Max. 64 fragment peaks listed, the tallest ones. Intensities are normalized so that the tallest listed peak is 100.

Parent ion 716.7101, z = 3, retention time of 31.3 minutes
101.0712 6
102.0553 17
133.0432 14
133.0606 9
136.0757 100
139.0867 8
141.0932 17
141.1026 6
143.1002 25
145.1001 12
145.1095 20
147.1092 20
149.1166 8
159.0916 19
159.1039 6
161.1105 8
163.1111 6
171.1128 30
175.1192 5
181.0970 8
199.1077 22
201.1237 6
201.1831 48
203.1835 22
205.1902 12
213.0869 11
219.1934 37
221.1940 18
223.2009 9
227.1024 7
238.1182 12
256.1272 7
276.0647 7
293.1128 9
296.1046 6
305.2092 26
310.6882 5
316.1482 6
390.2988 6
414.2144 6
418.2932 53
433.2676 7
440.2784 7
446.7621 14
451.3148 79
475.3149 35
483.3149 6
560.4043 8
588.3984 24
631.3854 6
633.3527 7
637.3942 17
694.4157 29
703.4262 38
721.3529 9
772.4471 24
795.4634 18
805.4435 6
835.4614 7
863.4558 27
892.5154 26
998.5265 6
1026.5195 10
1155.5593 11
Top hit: [+304.2054]-LGIDC[+57.0215]YETPTGWK[+304.2054]
Est. probability: 0.99
Mods: an iTRAQ 8-plex tag on the N-terminus, carbamidomethylation on C5 and an iTRAQ 8-plex tag on K13
Chemical formula: C83[13C]14H150N22[15N]2O28S
Precursor mass error: -4.5 ppm
Share of listed intensity explained: 62%
Cleavages seen: 12 of 12
Source protein: phosphoglucomutase (alpha-D-glucose-1,6-bisphosphate-dependent) (MAE_52320, B0JY16)
Species: Microcystis aeruginosa
Order not shown by the fragments: none
Ions assigned: Imm-E = 102.0553; Imm-C(cam) = 133.0432; Imm-Y = 136.0757; Imm-W = 159.0916; internal GI = 171.1128; internal TP-H2O = 181.0970; internal TP = 199.1077; internal PTG-H2O = 238.1182; internal PTG = 256.1272; internal DC[+57.0215] = 276.0647; internal YE = 293.1128; tag ion = 305.2092; y2-NH3++ = 310.6882; a1 = 390.2988; b1 = 418.2932; y5++ = 446.7621; y1 = 451.3148; b2 = 475.3149; a3 = 560.4043; b3 = 588.3984; y2 = 637.3942; y3 = 694.4157; b4 = 703.4262; y4 = 795.4634; a5 = 835.4614; b5 = 863.4558; y5 = 892.5154; a6 = 998.5265; b6 = 1026.5195; b7 = 1155.5593

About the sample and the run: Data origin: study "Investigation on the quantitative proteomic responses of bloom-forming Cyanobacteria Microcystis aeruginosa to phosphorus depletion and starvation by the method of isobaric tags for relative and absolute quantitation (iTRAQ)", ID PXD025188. The biological material was derived from Microcystis aeruginosa. Cells ground in liquid nitrogen, TCA/acetone precipitation, SDT lysis, FASP trypsin digestion, 8-plex iTRAQ labelling, pooled, SCX fractionation into 15 fractions, C18 nanoLC-MS/MS (60 min) on Q Exactive, positive mode, top-10 HCD. Experimental condition: strain: FACHB-905; material: cells; medium: BG-11 with varied phosphorus; time: 7 days; mixed conditions: phosphorus 5.4 mg/L (2 replicates), 0.054 mg/L (3 replicates), 0 mg/L (3 replicates); fraction: SCX fraction 5. Proteolysis: trypsin. Measured on Q Exactive HF (HCD).